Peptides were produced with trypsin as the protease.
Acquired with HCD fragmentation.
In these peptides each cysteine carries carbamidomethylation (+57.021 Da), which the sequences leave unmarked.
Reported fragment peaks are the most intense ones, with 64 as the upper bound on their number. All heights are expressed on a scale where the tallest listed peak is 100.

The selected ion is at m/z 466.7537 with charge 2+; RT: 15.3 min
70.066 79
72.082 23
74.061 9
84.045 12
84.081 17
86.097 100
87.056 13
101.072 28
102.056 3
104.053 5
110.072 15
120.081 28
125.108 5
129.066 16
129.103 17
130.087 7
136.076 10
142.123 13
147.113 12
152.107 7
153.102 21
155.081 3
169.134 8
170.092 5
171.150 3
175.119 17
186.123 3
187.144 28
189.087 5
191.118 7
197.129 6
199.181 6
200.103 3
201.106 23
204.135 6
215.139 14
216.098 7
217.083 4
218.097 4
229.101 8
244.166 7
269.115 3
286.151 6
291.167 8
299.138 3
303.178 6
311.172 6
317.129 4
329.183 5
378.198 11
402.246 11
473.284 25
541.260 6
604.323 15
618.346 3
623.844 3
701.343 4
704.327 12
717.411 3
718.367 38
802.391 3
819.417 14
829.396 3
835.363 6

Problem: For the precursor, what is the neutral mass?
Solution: Computed: 931.493 Da. Method: (m/z − 1.00728) × 2.

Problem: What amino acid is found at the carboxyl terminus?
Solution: R, that is, arginine.

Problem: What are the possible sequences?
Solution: {"LTNMAVQR": "secure, 99%"}

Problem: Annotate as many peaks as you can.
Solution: 86.097 is L/I immonium, 718.367 is y6, 187.144 is a2, 101.072 is Q immonium, 473.284 is y4, 72.082 is V immonium, 175.119 is y1, 604.323 is y5, 819.417 is y7, 215.139 is b2, 87.056 is N immonium, 84.045 is Q-NH3 immonium, 402.246 is y3, 74.061 is T immonium, 216.098 is internal TN, 303.178 is y2, 197.129 is b2-H2O, 286.151 is y2-NH3, 311.172 is b3-H2O, 104.053 is M immonium, 329.183 is b3, 701.343 is y6-NH3, 317.129 is internal NMA, 802.391 is y7-NH3

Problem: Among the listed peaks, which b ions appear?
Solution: b2 and b3.

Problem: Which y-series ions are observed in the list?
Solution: y1, y2, y3, y4, y5, y6 and y7.